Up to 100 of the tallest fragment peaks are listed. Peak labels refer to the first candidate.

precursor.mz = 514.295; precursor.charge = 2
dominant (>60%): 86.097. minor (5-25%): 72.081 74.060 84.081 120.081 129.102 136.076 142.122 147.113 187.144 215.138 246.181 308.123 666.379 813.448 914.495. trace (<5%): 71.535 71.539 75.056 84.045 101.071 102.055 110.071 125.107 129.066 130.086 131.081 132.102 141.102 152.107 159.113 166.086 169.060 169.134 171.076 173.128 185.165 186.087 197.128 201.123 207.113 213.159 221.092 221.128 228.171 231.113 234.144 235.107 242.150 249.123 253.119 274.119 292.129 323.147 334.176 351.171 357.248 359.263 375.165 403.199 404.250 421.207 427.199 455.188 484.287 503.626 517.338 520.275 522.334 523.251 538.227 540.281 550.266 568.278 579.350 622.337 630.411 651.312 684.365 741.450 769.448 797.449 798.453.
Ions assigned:
147.113 y1+ +K
246.181 y2+ +V
359.263 y3+ +L
579.350 y5+ +GY
666.379 y6+ +S
813.448 y7+ +F
914.495 y8+ +T
215.138 b2+ +IT
129.102 y1-H2O+
130.086 y1-NH3+
228.171 y2-H2O+
197.128 b2-H2O+
651.312 b6-H2O+
187.144 a2+
185.165 int(LV-CO)
207.113 int(FS-CO)
213.159 int(LV)
221.092 int(GY)
221.128 int(TF-CO)
231.113 int(TF-H2O)
235.107 int(FS)
249.123 int(TF)
274.119 int(FSG-H2O)
292.129 int(FSG)
308.123 int(SGY)
334.176 int(GYL)
421.207 int(SGYL)
455.188 int(FSGY)
72.081 imm. V
74.060 imm. T
84.081 imm. K-NH3
86.097 imm. L/I
120.081 imm. F
136.076 imm. Y
Candidates:
#1 ITFSGYLVK: 99%
PTMs: none | Formula: C50H78N10O13 | Calculated mass: 1026.5750 Da | Share of listed intensity explained: 75% | Bonds covered: 7 of 8 | Protein match: Complement C1q tumor necrosis factor-related protein 1 (C1QTNF1, Q9BXJ1) | Position in protein: 268-276 | Organism: Homo sapiens | Observed mass: 1026.575 Da | Order not fixed by the main ion series: G5-Y6

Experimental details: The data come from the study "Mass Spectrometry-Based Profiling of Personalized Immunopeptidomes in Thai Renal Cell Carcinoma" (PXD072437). The origin of the sample is Homo sapiens. Sample conditions: material: kidney tumour tissue; clinical group: renal cell carcinoma; extract: HLA class I immunopeptides (W6/32 immunoprecipitation); fraction: 5. No protease digestion was performed before the peptides were measured. Mass spectrometer: Q Exactive HF.